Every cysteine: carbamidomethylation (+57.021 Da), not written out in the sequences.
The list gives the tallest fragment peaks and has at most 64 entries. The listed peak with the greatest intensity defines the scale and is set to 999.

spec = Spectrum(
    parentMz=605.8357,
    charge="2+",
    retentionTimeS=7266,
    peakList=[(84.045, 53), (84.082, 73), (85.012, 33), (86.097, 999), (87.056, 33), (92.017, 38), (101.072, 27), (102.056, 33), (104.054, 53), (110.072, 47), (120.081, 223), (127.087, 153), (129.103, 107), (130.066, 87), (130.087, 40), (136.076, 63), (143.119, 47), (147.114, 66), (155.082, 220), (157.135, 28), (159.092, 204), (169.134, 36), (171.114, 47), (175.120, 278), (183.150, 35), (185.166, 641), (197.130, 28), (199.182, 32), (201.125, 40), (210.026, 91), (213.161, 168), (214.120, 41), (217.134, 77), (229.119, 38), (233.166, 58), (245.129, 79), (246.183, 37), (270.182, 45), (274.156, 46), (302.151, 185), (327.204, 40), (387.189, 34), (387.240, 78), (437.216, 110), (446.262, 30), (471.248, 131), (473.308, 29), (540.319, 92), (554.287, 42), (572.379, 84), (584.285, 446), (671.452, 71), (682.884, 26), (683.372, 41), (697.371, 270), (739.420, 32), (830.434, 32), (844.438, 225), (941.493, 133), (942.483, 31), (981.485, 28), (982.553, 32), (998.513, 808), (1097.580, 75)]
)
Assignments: y1 +R = 175.120, y3 +FD = 437.216, y4 +F = 584.285, y5 +I = 697.371, y6 +F = 844.438, y7 +P = 941.493, y7++ = 471.248, y8 +G = 998.513, y9 +V = 1097.580, b2 +LV = 213.161, b3 +G = 270.182, y8-NH3 = 981.485, a2 = 185.166, internal GP-CO = 127.087, internal GP = 155.082, internal PF-CO = 217.134, internal PF = 245.129, internal GPF = 302.151, imm. L/I = 86.097, imm. F = 120.081
Suggested sequence: LVGPFIFFDR
Estimated confidence: almost certain
Mods: none
Molecular formula: C61H87N13O13
Error: +1.8 ppm
Bonds covered: 8 of 9
Order taken from the database: F8-D9
Likely co-fragmented peptide: IGTDLGLGNDWVVNIVK/3 at m/z 605.00, with y1 = 147.114, b2 = 171.114, y2 = 246.183, b4 = 387.189, y4 = 473.308, y5 = 572.379, y6 = 671.452

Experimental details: Enzyme: trypsin. The data come from Q Exactive.